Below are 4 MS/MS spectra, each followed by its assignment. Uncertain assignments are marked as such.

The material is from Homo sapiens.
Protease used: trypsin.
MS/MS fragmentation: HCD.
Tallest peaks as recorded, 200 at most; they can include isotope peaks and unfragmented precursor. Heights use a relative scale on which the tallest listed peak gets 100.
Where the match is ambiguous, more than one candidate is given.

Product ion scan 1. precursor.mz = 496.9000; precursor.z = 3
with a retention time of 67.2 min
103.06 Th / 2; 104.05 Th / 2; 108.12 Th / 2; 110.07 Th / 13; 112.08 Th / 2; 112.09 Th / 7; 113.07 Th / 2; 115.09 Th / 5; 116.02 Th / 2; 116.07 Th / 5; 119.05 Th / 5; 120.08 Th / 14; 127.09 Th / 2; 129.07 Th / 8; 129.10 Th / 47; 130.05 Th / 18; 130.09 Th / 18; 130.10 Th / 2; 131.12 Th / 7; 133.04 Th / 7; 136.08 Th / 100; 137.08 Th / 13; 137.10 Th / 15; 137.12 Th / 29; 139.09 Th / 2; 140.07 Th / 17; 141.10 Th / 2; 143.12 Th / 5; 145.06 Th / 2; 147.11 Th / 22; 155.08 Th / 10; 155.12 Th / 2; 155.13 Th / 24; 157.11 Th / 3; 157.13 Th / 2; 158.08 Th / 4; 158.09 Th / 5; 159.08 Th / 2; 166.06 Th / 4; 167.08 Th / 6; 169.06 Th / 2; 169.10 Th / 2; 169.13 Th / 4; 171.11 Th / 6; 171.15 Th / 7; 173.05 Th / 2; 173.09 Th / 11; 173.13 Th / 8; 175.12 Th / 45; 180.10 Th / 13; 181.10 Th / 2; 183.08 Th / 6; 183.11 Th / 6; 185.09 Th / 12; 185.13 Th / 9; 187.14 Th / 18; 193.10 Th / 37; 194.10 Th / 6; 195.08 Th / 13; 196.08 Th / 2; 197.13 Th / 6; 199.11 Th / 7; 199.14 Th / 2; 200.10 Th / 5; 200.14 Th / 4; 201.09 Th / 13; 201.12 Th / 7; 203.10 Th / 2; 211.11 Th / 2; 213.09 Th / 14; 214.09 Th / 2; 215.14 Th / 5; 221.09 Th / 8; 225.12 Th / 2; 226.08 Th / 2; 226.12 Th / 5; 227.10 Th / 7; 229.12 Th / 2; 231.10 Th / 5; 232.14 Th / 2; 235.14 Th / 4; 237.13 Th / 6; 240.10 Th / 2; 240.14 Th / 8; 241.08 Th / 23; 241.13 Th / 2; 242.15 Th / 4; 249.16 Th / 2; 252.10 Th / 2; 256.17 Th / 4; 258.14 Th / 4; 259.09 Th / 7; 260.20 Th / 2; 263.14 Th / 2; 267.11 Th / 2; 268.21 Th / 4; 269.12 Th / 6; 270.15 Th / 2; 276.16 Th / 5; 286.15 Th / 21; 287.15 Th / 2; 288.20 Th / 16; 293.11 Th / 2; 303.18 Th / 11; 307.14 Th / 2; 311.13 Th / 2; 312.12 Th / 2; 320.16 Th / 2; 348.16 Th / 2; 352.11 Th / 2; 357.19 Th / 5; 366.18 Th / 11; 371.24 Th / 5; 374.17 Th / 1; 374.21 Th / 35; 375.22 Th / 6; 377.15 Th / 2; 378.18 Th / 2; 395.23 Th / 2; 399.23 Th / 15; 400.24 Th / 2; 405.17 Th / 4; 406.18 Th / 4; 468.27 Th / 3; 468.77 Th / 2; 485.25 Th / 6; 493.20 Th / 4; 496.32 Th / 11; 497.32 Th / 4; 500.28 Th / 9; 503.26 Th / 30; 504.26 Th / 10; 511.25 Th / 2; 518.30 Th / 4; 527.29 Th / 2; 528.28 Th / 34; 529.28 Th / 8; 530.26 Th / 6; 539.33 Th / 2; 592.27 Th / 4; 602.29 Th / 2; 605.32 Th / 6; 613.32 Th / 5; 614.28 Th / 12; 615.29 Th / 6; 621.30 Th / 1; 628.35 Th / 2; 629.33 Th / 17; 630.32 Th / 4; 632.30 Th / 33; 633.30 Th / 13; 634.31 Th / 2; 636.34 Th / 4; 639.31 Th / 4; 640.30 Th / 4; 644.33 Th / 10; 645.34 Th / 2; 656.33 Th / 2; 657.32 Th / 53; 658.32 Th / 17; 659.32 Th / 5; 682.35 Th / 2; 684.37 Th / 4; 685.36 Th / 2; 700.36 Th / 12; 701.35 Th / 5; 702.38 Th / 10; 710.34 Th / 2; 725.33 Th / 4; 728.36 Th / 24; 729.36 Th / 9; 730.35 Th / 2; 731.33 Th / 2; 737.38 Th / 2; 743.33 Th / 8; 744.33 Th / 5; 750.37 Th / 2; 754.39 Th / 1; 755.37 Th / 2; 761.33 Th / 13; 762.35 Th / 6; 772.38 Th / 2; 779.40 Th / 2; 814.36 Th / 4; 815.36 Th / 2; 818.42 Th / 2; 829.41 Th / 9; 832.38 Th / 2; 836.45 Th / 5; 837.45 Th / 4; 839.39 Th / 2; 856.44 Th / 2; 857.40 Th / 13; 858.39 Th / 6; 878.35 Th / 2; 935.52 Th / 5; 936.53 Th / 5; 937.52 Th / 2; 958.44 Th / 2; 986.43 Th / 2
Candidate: RQ(deam)LEEAEEEAQR - 99%
Protein's organism: Homo sapiens
Measured neutral mass: 1487.678 Da
Explained peaks: y1 (175.12); y2 (303.18); y3 (374.21); y4 (503.26); y5 (632.30); y6 (761.33); y7 (832.38); b2 (286.15); b3 (399.23); b4 (528.28); b5 (657.32); b6 (728.36); b7 (857.40); y1-H2O (157.11); y1-NH3 (158.09); y3-NH3 (357.19); y4-H2O (485.25); y5-H2O (614.28); y6-H2O (743.33); b2-NH3 (269.12); b4-NH3 (511.25); b5-H2O (639.31); b5-NH3 (640.30); b5-H2O^2+ (320.16); b7-H2O (839.39); a3 (371.24); a4 (500.28); a5 (629.33); a6 (700.36); a7 (829.41); Imm-R-NH3 (112.09); b2 isotope (287.15); y3 isotope (375.22); b3 isotope (400.24); y4 isotope (504.26); b4 isotope (529.28); y5-H2O isotope (615.29); a5 isotope (630.32); y5 isotope (633.30); y5 2nd isotope (634.31); b5 isotope (658.32); b5 2nd isotope (659.32); b6 isotope (729.36); y6-H2O isotope (744.33)

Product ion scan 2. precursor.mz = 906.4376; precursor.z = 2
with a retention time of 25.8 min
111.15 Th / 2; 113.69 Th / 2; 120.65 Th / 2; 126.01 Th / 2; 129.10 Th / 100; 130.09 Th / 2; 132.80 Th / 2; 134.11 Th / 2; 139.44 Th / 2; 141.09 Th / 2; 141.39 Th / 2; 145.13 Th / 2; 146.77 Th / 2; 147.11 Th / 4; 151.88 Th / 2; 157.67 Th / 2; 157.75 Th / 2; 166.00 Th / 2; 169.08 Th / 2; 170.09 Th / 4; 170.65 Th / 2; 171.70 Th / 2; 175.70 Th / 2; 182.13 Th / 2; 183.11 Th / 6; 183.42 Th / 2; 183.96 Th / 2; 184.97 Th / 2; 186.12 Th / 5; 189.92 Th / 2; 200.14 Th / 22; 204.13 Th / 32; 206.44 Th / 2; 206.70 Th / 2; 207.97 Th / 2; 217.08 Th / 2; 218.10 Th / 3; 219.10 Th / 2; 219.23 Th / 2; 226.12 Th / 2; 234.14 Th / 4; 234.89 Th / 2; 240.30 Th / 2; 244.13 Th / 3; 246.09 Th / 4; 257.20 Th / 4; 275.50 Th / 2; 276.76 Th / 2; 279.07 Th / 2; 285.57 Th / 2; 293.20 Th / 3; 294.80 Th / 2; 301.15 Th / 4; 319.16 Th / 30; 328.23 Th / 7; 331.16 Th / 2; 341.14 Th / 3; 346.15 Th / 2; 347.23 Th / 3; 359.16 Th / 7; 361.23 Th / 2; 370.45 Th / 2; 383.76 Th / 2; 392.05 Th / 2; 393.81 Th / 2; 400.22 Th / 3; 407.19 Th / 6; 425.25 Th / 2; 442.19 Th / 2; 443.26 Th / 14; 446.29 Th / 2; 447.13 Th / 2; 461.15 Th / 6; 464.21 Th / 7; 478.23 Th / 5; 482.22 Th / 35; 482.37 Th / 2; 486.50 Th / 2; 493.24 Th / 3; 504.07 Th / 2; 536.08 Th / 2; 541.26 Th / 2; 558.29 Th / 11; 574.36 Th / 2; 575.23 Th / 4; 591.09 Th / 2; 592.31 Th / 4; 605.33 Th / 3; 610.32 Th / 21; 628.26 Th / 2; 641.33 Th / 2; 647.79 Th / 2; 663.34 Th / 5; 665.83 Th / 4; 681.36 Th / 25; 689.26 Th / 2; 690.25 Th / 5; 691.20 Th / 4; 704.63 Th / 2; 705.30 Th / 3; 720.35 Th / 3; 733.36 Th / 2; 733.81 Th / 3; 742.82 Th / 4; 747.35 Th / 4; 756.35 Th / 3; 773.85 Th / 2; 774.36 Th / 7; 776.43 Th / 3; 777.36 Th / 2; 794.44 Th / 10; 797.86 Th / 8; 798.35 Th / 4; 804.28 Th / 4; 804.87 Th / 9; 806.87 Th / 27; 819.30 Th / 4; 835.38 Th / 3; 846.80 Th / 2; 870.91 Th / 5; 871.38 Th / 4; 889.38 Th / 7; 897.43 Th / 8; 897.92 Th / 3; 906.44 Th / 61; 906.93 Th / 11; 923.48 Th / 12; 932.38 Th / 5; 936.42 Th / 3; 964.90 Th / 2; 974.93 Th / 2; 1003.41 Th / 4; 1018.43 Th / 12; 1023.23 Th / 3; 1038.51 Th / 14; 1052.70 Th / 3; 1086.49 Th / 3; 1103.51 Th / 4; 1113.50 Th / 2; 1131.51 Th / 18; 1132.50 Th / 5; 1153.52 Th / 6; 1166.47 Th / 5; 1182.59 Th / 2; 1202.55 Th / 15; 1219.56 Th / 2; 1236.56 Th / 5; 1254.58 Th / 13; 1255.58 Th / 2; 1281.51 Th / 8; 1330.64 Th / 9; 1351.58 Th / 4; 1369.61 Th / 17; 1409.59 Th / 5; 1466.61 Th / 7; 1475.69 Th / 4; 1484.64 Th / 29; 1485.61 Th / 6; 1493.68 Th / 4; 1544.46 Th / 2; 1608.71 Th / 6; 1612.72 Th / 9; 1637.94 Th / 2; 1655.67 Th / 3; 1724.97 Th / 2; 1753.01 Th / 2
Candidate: AKKDDTDDEIAKYDGK - 99%
Protein's organism: Homo sapiens
Measured neutral mass: 1810.861 Da
Explained peaks: y1 (147.11); y2 (204.13); y3 (319.16); y4 (482.22); y5 (610.32); y6 (681.36); y7 (794.44); y8 (923.48); y9 (1038.51); y10 (1153.52); y11 (1254.58); y12 (1369.61); y13 (1484.64); y13^2+ (742.82); y14 (1612.72); y14^2+ (806.87); y15^2+ (870.91); b2 (200.14); b3 (328.23); b4 (443.26); b5 (558.29); b7 (774.36); b8 (889.38); b9 (1018.43); b10 (1131.51); b11 (1202.55); b12 (1330.64); b12^2+ (665.83); b13^2+ (747.35); b14^2+ (804.87); y1-H2O (129.10); y1-NH3 (130.09); y2-H2O (186.12); y3-H2O (301.15); y4-H2O (464.21); y5-H2O (592.31); y6-H2O (663.34); y7-H2O (776.43); y11-H2O (1236.56); y13-H2O (1466.61); y13-H2O^2+ (733.81); y14-H2O^2+ (797.86); y14-NH3^2+ (798.35); b2-H2O (182.13); b2-NH3 (183.11); b4-H2O (425.25); b5-NH3 (541.26); b6-H2O (641.33); b7-H2O (756.35); b8-H2O (871.38); b10-H2O (1113.50); b13-H2O (1475.69); a10 (1103.51); p-H2O^2+ (897.43); p-NH3^2+ (897.92); p^2+ (906.44); int(DT) (217.08); int(KD) (244.13); int(KK) (257.20); int(KDD) (359.16); int(KYD) (407.19); int(DDTD) (447.13); int(TDDE) (461.15); int(AKYD) (478.23); p^2+ isotope (906.93); y11 isotope (1255.58)

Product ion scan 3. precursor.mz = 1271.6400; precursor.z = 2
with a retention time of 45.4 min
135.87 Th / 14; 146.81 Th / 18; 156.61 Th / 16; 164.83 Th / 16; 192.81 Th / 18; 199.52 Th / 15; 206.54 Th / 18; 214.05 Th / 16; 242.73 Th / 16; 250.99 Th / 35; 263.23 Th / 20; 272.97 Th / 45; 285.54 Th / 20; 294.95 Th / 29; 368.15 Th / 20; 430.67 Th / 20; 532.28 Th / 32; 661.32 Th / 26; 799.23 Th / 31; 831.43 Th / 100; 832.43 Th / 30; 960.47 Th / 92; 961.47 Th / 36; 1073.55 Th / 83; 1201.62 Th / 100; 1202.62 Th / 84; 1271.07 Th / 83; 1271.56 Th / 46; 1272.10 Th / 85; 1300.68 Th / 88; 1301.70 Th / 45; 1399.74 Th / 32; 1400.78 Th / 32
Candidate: MELQQQQQQVVQLEGLENATAR selected as M+1 - 60% or MELQQQ(deam)QQQVVQLEGLENATAR - 5% or MELQQ(deam)QQQQVVQLEGLENATAR - 5% or MELQQQQ(deam)QQVVQLEGLENATAR - 5%
Measured neutral mass: 2541.265 Da (M+1 peak)
Explained peaks, taking the likeliest candidate: y5 (532.28); y6 (661.32); y8 (831.43); y9 (960.47); y10 (1073.55); y12 (1300.68); y13 (1399.74); y8 isotope (832.43); y9 isotope (961.47)

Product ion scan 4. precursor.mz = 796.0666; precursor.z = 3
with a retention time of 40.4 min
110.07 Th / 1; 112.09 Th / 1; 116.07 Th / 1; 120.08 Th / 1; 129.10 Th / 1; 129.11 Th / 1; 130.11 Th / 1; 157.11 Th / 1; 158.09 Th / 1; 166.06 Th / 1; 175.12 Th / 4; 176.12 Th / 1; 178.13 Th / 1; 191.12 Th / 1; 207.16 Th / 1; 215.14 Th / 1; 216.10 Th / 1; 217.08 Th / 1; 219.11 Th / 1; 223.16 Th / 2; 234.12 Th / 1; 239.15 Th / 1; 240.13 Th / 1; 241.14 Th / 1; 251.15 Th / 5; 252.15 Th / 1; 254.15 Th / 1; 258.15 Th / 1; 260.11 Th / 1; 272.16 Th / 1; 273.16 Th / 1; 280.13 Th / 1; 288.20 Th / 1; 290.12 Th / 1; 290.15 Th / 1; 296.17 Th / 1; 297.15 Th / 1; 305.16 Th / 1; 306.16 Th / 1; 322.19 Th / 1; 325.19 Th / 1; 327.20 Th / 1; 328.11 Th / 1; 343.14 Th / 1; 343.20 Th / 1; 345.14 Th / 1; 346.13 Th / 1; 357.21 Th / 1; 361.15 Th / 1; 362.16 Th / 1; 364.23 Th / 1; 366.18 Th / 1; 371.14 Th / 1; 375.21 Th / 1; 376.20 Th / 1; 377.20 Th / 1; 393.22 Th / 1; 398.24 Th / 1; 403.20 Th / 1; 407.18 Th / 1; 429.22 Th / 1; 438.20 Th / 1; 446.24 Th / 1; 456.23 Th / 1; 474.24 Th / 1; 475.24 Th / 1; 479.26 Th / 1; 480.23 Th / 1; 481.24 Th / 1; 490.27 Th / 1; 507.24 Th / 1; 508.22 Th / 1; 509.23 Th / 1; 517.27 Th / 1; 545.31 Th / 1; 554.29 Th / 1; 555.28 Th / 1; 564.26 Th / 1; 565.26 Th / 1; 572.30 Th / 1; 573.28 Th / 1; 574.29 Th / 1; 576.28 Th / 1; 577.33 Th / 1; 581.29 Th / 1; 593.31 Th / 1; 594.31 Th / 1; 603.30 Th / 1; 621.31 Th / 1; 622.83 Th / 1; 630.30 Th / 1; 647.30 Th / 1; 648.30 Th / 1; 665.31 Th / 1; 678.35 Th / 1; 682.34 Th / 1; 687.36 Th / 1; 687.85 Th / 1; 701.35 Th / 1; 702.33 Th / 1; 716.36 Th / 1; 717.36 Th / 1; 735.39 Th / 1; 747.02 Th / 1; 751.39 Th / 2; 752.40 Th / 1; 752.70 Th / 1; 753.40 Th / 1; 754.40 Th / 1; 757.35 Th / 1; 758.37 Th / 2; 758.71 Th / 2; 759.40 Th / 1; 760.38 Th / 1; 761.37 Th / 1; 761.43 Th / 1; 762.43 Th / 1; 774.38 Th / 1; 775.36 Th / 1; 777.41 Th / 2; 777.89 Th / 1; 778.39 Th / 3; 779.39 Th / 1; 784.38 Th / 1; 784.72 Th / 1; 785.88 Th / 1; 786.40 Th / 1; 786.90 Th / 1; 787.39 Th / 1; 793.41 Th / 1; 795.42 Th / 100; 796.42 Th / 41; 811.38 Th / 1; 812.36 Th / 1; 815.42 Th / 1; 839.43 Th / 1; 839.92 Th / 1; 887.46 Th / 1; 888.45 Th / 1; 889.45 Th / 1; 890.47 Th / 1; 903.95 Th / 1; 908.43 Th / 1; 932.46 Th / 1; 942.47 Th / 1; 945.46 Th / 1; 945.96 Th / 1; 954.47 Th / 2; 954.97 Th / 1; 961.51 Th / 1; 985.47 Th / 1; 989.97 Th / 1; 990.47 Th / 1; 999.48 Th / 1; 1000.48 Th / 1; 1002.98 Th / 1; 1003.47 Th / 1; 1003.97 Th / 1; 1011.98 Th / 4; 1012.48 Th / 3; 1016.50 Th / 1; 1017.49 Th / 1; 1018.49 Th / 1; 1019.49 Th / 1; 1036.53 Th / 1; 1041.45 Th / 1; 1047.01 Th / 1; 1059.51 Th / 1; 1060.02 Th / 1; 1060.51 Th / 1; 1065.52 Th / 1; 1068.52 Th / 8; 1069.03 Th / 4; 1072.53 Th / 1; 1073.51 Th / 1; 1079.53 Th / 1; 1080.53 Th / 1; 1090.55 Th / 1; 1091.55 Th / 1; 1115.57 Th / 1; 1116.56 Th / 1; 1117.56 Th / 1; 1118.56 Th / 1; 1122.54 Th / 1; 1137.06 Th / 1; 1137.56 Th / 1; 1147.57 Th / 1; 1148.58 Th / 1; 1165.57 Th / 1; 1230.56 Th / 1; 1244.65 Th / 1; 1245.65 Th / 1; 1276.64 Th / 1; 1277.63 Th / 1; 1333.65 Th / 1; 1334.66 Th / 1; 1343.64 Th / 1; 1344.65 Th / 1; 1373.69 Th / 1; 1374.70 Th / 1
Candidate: LHIDTENLREEKDSEITSTR - 90%
Protein's organism: Homo sapiens
Measured neutral mass: 2385.178 Da
Explained peaks: y1 (175.12); y5 (577.33); y7 (793.41); y8 (908.43); y9 (1036.53); y10 (1165.57); y14^2+ (839.43); y15^2+ (903.95); y16^2+ (954.47); y17^2+ (1011.98); y18^2+ (1068.52); y19^2+ (1137.06); y19^3+ (758.37); b2 (251.15); b3 (364.23); b4 (479.26); b4^2+ (240.13); y1-H2O (157.11); y1-NH3 (158.09); y16-H2O^2+ (945.46); y17-H2O^2+ (1002.98); y17-NH3^2+ (1003.47); y18-H2O^2+ (1059.51); y18-NH3^2+ (1060.02); b11-NH3 (1333.65); b18-H2O^2+ (1047.01); a2 (223.16); int(IT) (215.14); int(DT) (217.08); int(EK) (258.15); int(DTE-H2O) (328.11); int(TEN) (345.14); int(DTE) (346.13); int(HID) (366.18); Imm-H (110.07); Imm-R-NH3 (112.09); Imm-R (129.11); y1 isotope (176.12); b2 isotope (252.15); y19^3+ isotope (758.71); y14^2+ isotope (839.92); y16-H2O^2+ isotope (945.96); y16^2+ isotope (954.97); y17-NH3^2+ isotope (1003.97); y17^2+ isotope (1012.48); y18-NH3^2+ isotope (1060.51); y18^2+ isotope (1069.03); y19^2+ isotope (1137.56); b11-NH3 isotope (1334.66)